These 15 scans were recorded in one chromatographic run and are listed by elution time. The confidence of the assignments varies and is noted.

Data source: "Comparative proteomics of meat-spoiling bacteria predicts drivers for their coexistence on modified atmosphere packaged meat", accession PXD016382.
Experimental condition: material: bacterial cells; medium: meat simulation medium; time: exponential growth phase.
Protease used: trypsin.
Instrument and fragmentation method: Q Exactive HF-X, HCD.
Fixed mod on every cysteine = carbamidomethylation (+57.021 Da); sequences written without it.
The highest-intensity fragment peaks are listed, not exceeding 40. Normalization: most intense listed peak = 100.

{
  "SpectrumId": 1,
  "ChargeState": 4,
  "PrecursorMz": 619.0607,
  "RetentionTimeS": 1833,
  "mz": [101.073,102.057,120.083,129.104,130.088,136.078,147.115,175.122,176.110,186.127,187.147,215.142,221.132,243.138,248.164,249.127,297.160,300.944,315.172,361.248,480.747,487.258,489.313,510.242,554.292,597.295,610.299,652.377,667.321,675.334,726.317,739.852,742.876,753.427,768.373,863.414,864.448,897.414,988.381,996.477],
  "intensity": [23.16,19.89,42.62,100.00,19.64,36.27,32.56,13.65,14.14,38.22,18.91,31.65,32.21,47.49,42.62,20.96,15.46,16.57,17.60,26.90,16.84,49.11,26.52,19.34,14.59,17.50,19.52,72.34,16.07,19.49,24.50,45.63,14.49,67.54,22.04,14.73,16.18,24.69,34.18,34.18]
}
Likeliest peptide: GKETAPYKENSSGENQTYQLTK (confidence 90%)
Modified residues: none
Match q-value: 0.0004
Assigned peaks:
- 101.073: immonium Q
- 102.057: immonium E
- 129.104: y1-H2O
- 130.088: y1-NH3
- 136.078: immonium Y
- 147.115: y1
- 186.127: b2
- 187.147: internal LT-CO
- 215.142: internal LT
- 248.164: y2
- 297.160: b3-H2O
- 315.172: b3
- 361.248: y3
- 487.258: b5
- 489.313: y4
- 652.377: y5
- 675.334: b13^2
- 739.852: b14^2
- 753.427: y6
Another precursor seems to contribute: IEVETQSTM[Oxidation]GK (2+), giving b2 243.138, y6 667.321, y7 768.373, y8 897.414, y9 996.477

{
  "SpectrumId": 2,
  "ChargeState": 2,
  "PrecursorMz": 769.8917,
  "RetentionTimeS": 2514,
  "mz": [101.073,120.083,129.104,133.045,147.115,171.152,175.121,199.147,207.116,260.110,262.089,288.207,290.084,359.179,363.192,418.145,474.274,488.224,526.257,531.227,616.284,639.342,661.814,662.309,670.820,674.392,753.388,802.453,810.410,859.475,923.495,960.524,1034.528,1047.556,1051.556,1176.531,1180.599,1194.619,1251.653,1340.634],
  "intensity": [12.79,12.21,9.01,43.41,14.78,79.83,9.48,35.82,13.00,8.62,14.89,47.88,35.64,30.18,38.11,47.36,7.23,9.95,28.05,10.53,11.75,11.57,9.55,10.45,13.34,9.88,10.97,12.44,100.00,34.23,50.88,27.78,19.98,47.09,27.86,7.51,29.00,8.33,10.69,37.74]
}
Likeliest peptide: VVCEQIGNLYSEK (confidence 99%)
Modified residues: only the fixed ones
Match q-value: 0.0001
Assigned peaks:
- 101.073: immonium Q
- 129.104: y1-H2O
- 133.045: immonium C(cam)
- 147.115: y1
- 171.152: a2
- 199.147: b2
- 260.110: internal VC
- 262.089: internal CE-CO
- 290.084: internal CE
- 359.179: b3
- 363.192: y3
- 418.145: internal CEQ
- 488.224: b4
- 526.257: y4
- 531.227: internal CEQI
- 616.284: b5
- 639.342: y5
- 661.814: y11-H2O^2
- 662.309: y11-NH3^2
- 670.820: y11^2
- 753.388: y6
- 810.410: y7
- 923.495: y8
- 1034.528: y9-NH3
- 1051.556: y9
- 1180.599: y10
- 1340.634: y11

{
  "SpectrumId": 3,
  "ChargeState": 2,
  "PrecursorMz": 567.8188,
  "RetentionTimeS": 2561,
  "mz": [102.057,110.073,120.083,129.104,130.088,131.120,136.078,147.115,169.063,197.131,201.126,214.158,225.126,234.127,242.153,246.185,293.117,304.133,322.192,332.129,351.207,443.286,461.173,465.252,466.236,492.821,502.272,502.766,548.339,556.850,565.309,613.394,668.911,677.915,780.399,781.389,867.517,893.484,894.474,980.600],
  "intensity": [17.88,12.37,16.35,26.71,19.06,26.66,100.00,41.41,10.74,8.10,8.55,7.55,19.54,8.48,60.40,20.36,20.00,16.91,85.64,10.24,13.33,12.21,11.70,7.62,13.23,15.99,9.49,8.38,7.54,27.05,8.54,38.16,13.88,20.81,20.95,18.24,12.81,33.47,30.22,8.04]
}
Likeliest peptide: IQISEVNGFK (confidence 99%)
Modified residues: none
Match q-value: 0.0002
Assigned peaks:
- 102.057: immonium E
- 120.083: immonium F
- 129.104: y1-H2O
- 130.088: y1-NH3
- 147.115: y1
- 214.158: a2
- 225.126: b2-NH3
- 242.153: b2
- 351.207: y3
- 465.252: y4
- 502.272: y9-H2O^2
- 502.766: y9-NH3^2
- 780.399: y7
- 893.484: y8

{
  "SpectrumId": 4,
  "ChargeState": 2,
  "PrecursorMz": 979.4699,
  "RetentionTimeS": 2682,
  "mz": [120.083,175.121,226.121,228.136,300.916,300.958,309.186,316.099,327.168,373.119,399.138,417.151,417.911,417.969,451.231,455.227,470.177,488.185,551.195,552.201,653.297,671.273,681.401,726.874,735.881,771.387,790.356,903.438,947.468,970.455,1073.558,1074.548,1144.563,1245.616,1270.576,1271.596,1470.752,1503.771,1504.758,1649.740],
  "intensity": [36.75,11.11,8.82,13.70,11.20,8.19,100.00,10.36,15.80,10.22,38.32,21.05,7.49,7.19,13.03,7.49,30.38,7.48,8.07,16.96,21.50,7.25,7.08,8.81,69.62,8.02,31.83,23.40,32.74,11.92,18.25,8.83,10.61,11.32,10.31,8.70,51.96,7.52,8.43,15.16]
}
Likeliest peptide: [Gln->pyro-Glu]-QGM[Oxidation]TAPQTAGIIHSDFER (confidence 99%)
Modified residues: cyclisation to pyroglutamate on the N-terminus and oxidation on M3
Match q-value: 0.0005
Assigned peaks:
- 120.083: immonium F
- 175.121: y1
- 226.121: internal PQ
- 316.099: b3
- 327.168: internal PQT
- 399.138: b4-H2O
- 417.151: b4
- 451.231: y3
- 455.227: internal PQTAG
- 470.177: b5-H2O
- 488.185: b5
- 653.297: y5
- 726.874: y13-H2O^2
- 735.881: y13^2
- 771.387: y14^2
- 790.356: y6
- 903.438: y7
- 947.468: prec-CH4SO^2
- 970.455: prec-H2O^2
- 1073.558: y9
- 1144.563: y10
- 1245.616: y11
- 1470.752: y13

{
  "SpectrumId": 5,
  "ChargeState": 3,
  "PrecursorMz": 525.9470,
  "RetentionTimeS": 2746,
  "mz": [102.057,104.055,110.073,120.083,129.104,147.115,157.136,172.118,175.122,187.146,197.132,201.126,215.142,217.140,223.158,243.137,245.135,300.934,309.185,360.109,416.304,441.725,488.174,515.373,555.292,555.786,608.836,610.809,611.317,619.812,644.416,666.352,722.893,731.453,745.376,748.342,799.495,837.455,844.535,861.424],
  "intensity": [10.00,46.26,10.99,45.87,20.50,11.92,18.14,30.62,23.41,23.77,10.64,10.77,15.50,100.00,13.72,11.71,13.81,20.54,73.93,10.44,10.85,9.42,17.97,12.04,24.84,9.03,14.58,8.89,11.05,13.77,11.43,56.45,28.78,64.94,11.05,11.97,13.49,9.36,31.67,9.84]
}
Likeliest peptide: MLDDEQISEVIKR (confidence 99%)
Modified residues: none
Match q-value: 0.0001
Assigned peaks:
- 102.057: immonium E
- 104.055: immonium M
- 175.122: y1
- 201.126: internal IS
- 217.140: a2
- 245.135: b2
- 360.109: internal DDE
- 416.304: y3
- 515.373: y4
- 608.836: y10^2
- 644.416: y5
- 666.352: y11^2
- 722.893: y12^2
- 731.453: y6
- 844.535: y7

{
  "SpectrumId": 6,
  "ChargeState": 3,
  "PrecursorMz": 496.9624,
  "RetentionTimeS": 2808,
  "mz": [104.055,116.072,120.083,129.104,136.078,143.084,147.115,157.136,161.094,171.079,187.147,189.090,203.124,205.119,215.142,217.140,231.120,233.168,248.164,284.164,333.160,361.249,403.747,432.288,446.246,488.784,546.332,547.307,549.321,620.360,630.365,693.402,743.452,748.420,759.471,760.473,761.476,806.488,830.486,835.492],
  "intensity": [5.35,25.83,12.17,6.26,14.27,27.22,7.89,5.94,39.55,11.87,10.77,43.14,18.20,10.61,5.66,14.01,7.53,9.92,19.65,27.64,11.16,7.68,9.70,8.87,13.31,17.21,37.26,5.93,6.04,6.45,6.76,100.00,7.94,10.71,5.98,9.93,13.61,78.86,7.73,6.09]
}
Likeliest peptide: IAENLLTFQGVKR (confidence 60%)
Assigned peaks:
- 120.083: immonium F
- 157.136: a2
- 835.492: y7

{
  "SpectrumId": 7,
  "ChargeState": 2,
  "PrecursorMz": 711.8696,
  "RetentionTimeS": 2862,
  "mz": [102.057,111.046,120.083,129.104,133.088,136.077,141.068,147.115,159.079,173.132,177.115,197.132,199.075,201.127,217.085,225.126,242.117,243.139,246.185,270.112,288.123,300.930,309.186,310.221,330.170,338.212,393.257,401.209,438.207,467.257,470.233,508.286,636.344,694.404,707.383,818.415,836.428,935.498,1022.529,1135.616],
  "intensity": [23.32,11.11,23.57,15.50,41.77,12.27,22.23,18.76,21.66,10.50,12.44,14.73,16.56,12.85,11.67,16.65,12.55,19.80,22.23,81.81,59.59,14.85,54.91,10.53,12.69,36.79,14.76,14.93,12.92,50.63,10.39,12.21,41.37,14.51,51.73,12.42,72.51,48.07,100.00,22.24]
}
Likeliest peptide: ASELSVEAGADFVK (confidence 99%)
Modified residues: none
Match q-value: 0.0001
Assigned peaks:
- 102.057: immonium E
- 120.083: immonium F
- 129.104: y1-H2O
- 141.068: b2-H2O
- 147.115: y1
- 159.079: b2
- 173.132: internal LS-CO
- 199.075: internal SE-H2O
- 201.127: internal LS
- 217.085: internal SE
- 225.126: internal EL-H2O
- 243.139: internal EL
- 246.185: y2
- 270.112: b3-H2O
- 288.123: b3
- 330.170: internal SEL
- 393.257: y3
- 401.209: b4
- 470.233: b5-H2O
- 508.286: y4
- 636.344: y6
- 707.383: y7
- 818.415: y8-H2O
- 836.428: y8
- 935.498: y9
- 1022.529: y10
- 1135.616: y11

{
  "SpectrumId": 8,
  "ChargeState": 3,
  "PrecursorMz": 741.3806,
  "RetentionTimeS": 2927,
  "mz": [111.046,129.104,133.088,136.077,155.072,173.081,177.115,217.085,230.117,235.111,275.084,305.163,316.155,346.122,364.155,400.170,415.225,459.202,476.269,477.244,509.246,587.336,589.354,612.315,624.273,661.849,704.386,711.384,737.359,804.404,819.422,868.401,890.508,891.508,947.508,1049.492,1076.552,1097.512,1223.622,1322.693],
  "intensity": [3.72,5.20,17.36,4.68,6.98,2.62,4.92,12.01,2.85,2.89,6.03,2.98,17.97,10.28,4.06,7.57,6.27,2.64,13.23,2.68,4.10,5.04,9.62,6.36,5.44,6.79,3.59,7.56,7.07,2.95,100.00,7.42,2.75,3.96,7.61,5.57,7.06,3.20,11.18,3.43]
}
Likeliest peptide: CNALGKPVITATQMLDSM[Oxidation]QK (confidence 90%)
Modified residues: oxidation on M18
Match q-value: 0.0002
Assigned peaks:
- 129.104: y1-H2O
- 275.084: b2
- 346.122: b3
- 509.246: y4
- 624.273: y5
- 737.359: y6
- 804.404: y7-CH4SO
- 868.401: y7
- 1097.512: y9

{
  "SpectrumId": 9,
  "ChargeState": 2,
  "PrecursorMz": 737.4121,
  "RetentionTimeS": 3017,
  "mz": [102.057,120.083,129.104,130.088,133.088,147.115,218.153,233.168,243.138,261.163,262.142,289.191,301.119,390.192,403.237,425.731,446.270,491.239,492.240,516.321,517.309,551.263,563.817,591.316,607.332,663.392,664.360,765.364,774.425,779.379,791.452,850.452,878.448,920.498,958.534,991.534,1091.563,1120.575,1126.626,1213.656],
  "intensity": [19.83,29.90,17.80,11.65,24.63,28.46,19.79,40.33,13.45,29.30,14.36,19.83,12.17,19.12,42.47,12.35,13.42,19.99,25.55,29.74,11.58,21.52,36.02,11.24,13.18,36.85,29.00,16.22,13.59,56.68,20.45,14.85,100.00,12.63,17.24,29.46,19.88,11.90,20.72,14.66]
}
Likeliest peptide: LFSPANGEVIAIDK (confidence 90%)
Modified residues: none
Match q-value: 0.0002
Assigned peaks:
- 102.057: immonium E
- 120.083: immonium F
- 129.104: y1-H2O
- 130.088: y1-NH3
- 147.115: y1
- 233.168: a2
- 261.163: b2
- 262.142: y2
- 301.119: internal NGE
- 446.270: y4
- 563.817: y11^2
- 607.332: y12^2
- 958.534: y9
- 1126.626: y11
- 1213.656: y12
Another precursor seems to contribute: LGEHNIDVLEGNEQFINAAK (3+), giving y2 218.153, y3 289.191, y4 403.237, y5 516.321, b5 551.263, y6 663.392, b7 779.379, y7 791.452, b8 878.448, y8 920.498, b9 991.534, y10 1091.563, b10 1120.575

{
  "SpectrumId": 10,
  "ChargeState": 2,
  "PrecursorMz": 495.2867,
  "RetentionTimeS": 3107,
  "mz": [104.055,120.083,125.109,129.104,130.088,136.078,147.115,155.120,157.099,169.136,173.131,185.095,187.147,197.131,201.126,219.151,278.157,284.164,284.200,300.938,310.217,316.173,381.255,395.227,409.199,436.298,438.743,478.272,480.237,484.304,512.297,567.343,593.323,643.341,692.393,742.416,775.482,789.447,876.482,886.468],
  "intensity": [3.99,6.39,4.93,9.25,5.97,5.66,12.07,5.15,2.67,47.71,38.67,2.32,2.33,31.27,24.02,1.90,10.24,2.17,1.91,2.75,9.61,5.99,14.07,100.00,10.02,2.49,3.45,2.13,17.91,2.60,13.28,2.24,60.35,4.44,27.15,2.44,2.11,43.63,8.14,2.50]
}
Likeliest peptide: LSPVLAMMK (confidence 99%)
Modified residues: none
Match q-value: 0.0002
Assigned peaks:
- 104.055: immonium M
- 129.104: y1-H2O
- 130.088: y1-NH3
- 147.115: y1
- 157.099: internal SP-CO
- 169.136: internal PV-CO
- 173.131: a2
- 185.095: internal SP
- 197.131: internal PV
- 201.126: b2
- 278.157: y2
- 284.164: internal SPV
- 284.200: internal VLA
- 310.217: internal PVL
- 316.173: internal LAM
- 381.255: internal PVLA
- 395.227: y7^2
- 409.199: y3
- 438.743: y8^2
- 480.237: y4
- 512.297: internal PVLAM
- 593.323: y5
- 643.341: internal PVLAMM
- 692.393: y6
- 789.447: y7
- 876.482: y8

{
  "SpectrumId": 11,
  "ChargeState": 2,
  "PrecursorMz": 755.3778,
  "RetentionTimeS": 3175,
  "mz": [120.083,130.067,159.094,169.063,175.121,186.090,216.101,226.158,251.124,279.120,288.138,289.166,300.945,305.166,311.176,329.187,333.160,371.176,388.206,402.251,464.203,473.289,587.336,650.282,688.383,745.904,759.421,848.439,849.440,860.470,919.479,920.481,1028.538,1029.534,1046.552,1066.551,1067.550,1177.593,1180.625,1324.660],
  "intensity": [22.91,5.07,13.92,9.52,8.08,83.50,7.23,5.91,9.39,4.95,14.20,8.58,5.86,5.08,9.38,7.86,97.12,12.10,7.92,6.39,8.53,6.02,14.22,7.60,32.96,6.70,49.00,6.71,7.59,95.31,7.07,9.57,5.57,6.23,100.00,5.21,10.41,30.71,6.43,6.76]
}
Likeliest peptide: ANFMWTATNALNR (confidence 99%)
Modified residues: none
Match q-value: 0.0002
Assigned peaks:
- 120.083: immonium F
- 159.094: immonium W
- 169.063: b2-NH3
- 175.121: y1
- 186.090: b2
- 216.101: internal TN
- 251.124: internal FM-CO
- 279.120: internal FM
- 288.138: internal WT
- 289.166: y2
- 305.166: a3
- 333.160: b3
- 402.251: y3
- 464.203: b4
- 473.289: y4
- 587.336: y5
- 650.282: b5
- 688.383: y6
- 759.421: y7
- 860.470: y8
- 1028.538: y9-H2O
- 1029.534: y9-NH3
- 1046.552: y9
- 1177.593: y10
- 1324.660: y11

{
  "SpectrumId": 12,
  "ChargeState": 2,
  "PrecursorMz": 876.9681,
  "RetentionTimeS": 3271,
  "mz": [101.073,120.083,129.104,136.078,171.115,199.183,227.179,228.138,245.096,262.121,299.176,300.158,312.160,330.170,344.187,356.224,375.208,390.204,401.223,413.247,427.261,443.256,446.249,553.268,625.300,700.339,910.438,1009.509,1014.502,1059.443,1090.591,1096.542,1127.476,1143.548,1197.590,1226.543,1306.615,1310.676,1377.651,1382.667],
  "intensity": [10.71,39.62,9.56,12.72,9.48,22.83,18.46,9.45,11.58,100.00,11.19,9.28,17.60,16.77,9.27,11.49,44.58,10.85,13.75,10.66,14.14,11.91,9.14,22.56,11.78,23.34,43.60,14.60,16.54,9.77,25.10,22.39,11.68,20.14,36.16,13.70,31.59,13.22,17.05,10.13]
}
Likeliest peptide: VTELLTSVGLDAESYR (confidence 90%)
Modified residues: none
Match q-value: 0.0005
Assigned peaks:
- 136.078: immonium Y
- 300.158: internal LDA
- 312.160: b3-H2O
- 330.170: b3
- 344.187: internal TEL
- 356.224: internal ELL
- 443.256: b4
- 625.300: y5
- 910.438: y8
- 1009.509: y9
- 1096.542: y10
- 1197.590: y11
- 1310.676: y12
Another precursor seems to contribute: FNLAYETNVFYQDK (2+), giving b2 262.121, b3 375.208, y3 390.204, b4 446.249, y4 553.268, y5 700.339, y8 1014.502, y9 1143.548, y10 1306.615, y11 1377.651

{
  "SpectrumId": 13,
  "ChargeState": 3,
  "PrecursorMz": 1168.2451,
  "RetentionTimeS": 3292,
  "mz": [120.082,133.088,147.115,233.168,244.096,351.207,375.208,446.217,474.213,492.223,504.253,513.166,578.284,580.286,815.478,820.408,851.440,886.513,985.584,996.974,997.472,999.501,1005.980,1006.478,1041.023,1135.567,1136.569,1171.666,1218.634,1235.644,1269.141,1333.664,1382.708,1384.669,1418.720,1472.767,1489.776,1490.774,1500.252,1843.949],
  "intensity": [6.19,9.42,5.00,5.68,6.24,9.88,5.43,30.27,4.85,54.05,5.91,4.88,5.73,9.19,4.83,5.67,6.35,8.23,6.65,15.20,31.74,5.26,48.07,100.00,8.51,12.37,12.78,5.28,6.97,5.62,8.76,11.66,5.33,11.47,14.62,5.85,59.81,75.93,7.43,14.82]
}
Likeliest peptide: LFNEYGIETQQVAYDTNRDNLVVEIGTEGSK (confidence 90%)
Modified residues: none
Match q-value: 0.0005
Assigned peaks:
- 120.082: immonium F
- 147.115: y1
- 233.168: a2
- 375.208: b3
- 504.253: b4
- 578.284: y6
- 820.408: y8
- 1041.023: y19^2
- 1269.141: y23^2
- 1333.664: y24^2
- 1418.720: y26^2
- 1500.252: y27^2

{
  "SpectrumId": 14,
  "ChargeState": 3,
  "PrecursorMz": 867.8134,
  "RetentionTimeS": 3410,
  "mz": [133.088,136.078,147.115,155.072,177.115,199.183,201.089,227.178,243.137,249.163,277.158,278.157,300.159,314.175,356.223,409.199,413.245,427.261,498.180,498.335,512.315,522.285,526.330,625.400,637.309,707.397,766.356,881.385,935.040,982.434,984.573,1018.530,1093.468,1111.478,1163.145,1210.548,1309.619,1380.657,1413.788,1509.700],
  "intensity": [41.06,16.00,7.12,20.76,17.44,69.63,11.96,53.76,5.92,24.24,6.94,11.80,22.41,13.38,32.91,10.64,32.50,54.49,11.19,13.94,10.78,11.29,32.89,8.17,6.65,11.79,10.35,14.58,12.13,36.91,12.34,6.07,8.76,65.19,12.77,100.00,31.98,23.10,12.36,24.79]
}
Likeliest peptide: YINNEVTLQIPAKVTEEVSGQLR (confidence 60%)
Assigned peaks:
- 136.078: immonium Y
- 249.163: a2
- 277.158: b2
- 707.397: y13^2
- 935.040: y17^2
- 984.573: y18^2
- 1018.530: y9
- 1163.145: y21^2
- 1413.788: y13
Another precursor seems to contribute: LIEAVVETDEDLMMK (2+), giving y1 147.115, b2 227.178, y2 278.157, b3 356.223, y3 409.199, b4 427.261, y4 522.285, b5 526.330, b6 625.400, y5 637.309, y6 766.356, y7 881.385, y8 982.434, y9 1111.478, y10 1210.548, y11 1309.619, y12 1380.657, y13 1509.700

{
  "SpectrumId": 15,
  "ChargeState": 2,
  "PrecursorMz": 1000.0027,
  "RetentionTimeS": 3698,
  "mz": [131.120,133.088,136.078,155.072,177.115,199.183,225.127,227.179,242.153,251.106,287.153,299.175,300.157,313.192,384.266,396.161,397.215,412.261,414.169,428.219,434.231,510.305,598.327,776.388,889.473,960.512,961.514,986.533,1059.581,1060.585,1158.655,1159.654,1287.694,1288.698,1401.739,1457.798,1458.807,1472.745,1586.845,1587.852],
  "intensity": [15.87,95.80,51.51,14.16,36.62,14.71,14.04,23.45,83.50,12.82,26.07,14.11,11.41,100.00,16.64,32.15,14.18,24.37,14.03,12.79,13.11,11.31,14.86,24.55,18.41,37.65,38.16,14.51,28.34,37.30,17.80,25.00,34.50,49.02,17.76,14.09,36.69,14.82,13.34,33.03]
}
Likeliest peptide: YSYLADNSVAEYILSYK (confidence 90%)
Modified residues: none
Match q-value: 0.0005
Assigned peaks:
- 136.078: immonium Y
- 251.106: b2
- 396.161: b3-H2O
- 397.215: y3
- 414.169: b3
- 986.533: y8
- 1472.745: y13
Another precursor seems to contribute: IQAVEGIEVVAINDLTDAK (2+), giving b2 242.153, b3 313.192, b4 412.261, y4 434.231, b6 598.327, y7 776.388, y8 889.473, y9 960.512, y10 1059.581, y11 1158.655, y12 1287.694, y14 1457.798, y15 1586.845